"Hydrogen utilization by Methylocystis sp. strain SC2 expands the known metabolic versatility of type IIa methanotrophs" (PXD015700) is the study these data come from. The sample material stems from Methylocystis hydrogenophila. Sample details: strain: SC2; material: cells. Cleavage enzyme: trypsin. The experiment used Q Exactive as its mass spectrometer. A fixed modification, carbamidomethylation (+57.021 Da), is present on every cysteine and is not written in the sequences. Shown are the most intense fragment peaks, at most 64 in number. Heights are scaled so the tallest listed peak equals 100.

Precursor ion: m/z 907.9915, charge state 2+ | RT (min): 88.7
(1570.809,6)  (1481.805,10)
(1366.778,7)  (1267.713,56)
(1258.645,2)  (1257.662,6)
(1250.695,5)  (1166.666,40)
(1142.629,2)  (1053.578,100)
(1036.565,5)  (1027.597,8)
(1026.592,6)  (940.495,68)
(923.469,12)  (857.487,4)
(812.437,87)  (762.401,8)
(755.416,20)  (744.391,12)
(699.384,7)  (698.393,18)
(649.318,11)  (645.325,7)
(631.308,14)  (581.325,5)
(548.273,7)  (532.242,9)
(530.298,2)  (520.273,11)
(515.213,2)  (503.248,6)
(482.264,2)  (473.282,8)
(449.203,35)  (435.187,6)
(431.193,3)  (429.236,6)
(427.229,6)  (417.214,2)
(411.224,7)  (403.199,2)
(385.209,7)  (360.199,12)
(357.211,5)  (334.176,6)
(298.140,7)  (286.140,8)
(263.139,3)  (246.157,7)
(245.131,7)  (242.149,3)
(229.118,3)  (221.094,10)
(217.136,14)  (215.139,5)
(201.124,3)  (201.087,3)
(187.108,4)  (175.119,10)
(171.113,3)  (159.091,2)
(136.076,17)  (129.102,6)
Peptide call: YGLDVTLLQGGPQLNAR - secure
Monoisotopic mass: 1813.9686 Da
Precursor mass error: -0.1 ppm
Matched intensity: 81%
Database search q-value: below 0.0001
Order not fixed by the main ion series: Y1-G2, P12-Q13
Fragment matches:
(1570.809,6)(unknown)  (1481.805,10)(y14)
(1366.778,7)(y13)  (1267.713,56)(y12)
(1258.645,2)(unknown)  (1257.662,6)(unknown)
(1250.695,5)(y12-NH3)  (1166.666,40)(y11)
(1142.629,2)(unknown)  (1053.578,100)(y10)
(1036.565,5)(unknown)  (1027.597,8)(unknown)
(1026.592,6)(unknown)  (940.495,68)(y9)
(923.469,12)(y9-NH3)  (857.487,4)(unknown)
(812.437,87)(y8)  (762.401,8)(b7)
(755.416,20)(y7)  (744.391,12)(b7-H2O)
(699.384,7)(unknown)  (698.393,18)(y6)
(649.318,11)(b6)  (645.325,7)(unknown)
(631.308,14)(b6-H2O)  (581.325,5)(unknown)
(548.273,7)(b5)  (532.242,9)(unknown)
(530.298,2)(unknown)  (520.273,11)(a5)
(515.213,2)(unknown)  (503.248,6)(unknown)
(482.264,2)(unknown)  (473.282,8)(y4)
(449.203,35)(b4)  (435.187,6)(unknown)
(431.193,3)(b4-H2O)  (429.236,6)(internal LDVT)
(427.229,6)(internal QLNA)  (417.214,2)(unknown)
(411.224,7)(unknown)  (403.199,2)(unknown)
(385.209,7)(internal GLDV)  (360.199,12)(y3)
(357.211,5)(unknown)  (334.176,6)(b3)
(298.140,7)(unknown)  (286.140,8)(internal GLD)
(263.139,3)(unknown)  (246.157,7)(y2)
(245.131,7)(unknown)  (242.149,3)(internal LQ)
(229.118,3)(internal LD)  (221.094,10)(b2)
(217.136,14)(unknown)  (215.139,5)(internal TL)
(201.124,3)(internal VT)  (201.087,3)(unknown)
(187.108,4)(unknown)  (175.119,10)(y1)
(171.113,3)(internal GL)  (159.091,2)(unknown)
(136.076,17)(imm(Y))  (129.102,6)(unknown)